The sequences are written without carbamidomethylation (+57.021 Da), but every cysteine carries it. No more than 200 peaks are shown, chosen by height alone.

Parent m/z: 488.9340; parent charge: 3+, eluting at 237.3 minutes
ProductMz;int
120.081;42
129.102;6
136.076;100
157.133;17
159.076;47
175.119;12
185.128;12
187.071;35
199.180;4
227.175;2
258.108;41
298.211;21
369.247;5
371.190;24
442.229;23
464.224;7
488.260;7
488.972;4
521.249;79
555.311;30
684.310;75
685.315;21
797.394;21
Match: DAAIIALLYGTGMR (0.95)
Formula: C65H109N17O19S | Intensity explained: 87% | Protein match: Site-specific recombinase, phage integrase family (PP_2841, Q88J08) | Position in protein: 128-141 | Protein's organism: Pseudomonas putida
What each peak is:
136.076 Y immonium
521.249 y5
684.310 y6
159.076 a2
258.108 b3
187.071 b2
555.311 b6
371.190 b4
685.315 y6 13C
298.211 internal AII
797.394 y7
157.133 internal AI-CO
185.128 internal AI
175.119 y1
464.224 y4
369.247 internal AAII
199.180 internal II-CO
227.175 internal II

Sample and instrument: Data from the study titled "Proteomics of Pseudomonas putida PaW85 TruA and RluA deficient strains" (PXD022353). Organism(s): Pseudomonas putida KT2440. Recorded for this sample: strain: PaW85 (KT2440 isogenic); material: whole cells; genotype: rluA deletion; medium: M9 glucose + casamino acids; time: mid-log phase. Peptides were produced with trypsin as the protease. Spectra were acquired on LTQ Orbitrap XL.